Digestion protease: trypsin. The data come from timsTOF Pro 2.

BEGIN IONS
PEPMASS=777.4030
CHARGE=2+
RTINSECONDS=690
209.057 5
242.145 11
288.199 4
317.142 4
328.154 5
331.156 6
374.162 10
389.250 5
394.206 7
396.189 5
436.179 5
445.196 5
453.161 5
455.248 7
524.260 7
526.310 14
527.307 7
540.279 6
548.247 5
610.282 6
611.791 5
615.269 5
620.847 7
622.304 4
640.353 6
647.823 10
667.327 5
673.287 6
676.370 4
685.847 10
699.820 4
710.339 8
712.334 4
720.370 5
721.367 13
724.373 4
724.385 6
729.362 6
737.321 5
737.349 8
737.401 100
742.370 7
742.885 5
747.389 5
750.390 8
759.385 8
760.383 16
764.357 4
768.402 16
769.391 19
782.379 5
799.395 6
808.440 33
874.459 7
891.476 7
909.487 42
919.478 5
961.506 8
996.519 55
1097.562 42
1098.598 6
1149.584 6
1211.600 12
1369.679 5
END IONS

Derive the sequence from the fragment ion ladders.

The uncharged mass of the precursor at m/z 777.4030 (2+) is 1552.791 Da.

Take water plus a proton (19.018) as the start and read the y series from the C-terminus:
y2 288.199: +269.181 = possibly L/I + R
y3 389.250: +101.051 = T
y4 526.310: +137.060 = H
y5 640.353: +114.043 = N
y6 737.401: +97.048 = P
y7 808.440: +71.039 = A
y8 909.487: +101.047 = T
y9 996.519: +87.032 = S
y10 1097.562: +101.043 = T
y11 1211.600: +114.038 = N
y13 1369.679: +158.079 = possibly A + S, or G + T
From the last y ion to the whole peptide (MH+): 184.12 = possibly A + L/I

The steps fix {184.12}{158.079}NTSTAPNHT{269.181}, where a mass stands for residues that they leave open.

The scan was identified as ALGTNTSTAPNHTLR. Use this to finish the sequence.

Gap 184.12 -> AL (184.121)
Gap 158.079 -> GT (158.069)
Gap 269.181 -> LR (269.185)
The peptide's calculated mass is 1552.796 Da.

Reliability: high, 99%
What each peak is: {"y2 +LR": 288.199, "y3 +T": 389.250, "y4 +H": 526.310, "y5 +N": 640.353, "y6 +P": 737.401, "y7 +A": 808.440, "y8 +T": 909.487, "y8++": 455.248, "y9 +S": 996.519, "y10 +T": 1097.562, "y11 +N": 1211.600, "y13 +GT": 1369.679, "y6-NH3": 720.370, "y8-H2O": 891.476, "y12-H2O++": 647.823, "b6-H2O": 540.279, "b9-H2O": 799.395, "precursor-H2O++": 768.402, "TNT internal": 317.142}